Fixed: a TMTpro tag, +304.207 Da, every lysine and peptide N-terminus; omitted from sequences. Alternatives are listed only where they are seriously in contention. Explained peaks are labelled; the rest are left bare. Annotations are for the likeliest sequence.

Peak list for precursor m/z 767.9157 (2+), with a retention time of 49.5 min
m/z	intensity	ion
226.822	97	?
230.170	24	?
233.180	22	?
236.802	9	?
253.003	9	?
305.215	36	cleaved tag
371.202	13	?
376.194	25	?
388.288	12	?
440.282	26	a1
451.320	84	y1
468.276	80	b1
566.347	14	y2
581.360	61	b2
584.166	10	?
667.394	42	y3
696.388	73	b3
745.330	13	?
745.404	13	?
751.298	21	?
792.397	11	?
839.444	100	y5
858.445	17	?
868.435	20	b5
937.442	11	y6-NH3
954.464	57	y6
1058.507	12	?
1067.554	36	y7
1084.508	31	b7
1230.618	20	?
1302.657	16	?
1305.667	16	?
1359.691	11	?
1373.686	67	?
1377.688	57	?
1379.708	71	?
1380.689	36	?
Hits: {"YIN(deam)GDTDK": "99%"}
Modifications: deamidation on N3
Formula: C55[13C]14H109N11[15N]4O23
Calculated mass: 1533.8172 Da
Precursor error: -0.2 ppm
Matched intensity: 53%
Bond coverage: 6 of 7
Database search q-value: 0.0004
Protein's organism: Bdellovibrio bacteriovorus

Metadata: Enzymatic digestion was performed using trypsin. Tandem mass spectra were obtained on Orbitrap Fusion Lumos.